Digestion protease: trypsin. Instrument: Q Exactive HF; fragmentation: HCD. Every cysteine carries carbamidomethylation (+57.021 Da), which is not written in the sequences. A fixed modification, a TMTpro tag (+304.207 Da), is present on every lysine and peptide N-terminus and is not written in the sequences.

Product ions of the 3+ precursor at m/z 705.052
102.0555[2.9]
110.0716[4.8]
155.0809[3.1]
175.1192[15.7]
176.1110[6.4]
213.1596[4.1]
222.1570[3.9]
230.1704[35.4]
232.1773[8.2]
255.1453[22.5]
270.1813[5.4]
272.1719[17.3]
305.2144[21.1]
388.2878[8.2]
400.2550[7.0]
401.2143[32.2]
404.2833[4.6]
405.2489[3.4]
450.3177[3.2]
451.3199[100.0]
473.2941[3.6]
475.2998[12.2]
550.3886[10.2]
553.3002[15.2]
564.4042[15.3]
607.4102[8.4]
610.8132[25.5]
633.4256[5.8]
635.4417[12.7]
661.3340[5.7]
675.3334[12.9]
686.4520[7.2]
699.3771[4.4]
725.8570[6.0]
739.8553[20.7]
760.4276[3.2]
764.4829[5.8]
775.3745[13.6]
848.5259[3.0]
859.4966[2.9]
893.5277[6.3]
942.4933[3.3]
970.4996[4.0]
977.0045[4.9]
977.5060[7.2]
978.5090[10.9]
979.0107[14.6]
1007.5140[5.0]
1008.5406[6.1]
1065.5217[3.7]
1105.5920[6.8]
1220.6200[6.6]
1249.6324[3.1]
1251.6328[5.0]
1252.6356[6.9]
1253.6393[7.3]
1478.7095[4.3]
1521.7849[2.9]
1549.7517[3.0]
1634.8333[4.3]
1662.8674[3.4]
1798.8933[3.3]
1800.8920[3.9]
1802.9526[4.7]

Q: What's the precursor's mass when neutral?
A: Using (m/z − 1.00728) × 3, the mass is 2112.134 Da.

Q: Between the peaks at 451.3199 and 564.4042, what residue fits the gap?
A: Taking the difference yields 113.0843, in agreement with leucine or isoleucine (L/I), residue mass 113.0841.

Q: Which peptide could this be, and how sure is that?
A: RTQSVNDDEEALK, 99%

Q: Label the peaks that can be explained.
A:
451.32 y1
564.40 y2
635.44 y3
764.48 y4
893.53 y5
1105.59 b7
553.30 b7 2+
1220.62 b8
610.81 b8 2+
675.33 b9 2+
1478.71 b10
739.86 b10 2+
1549.75 b11
775.37 b11 2+
1634.83 y12-H2O
760.43 b4-NH3
859.50 b5-NH3
699.38 precursor-NH3 3+
102.06 imm E
305.21 whole tag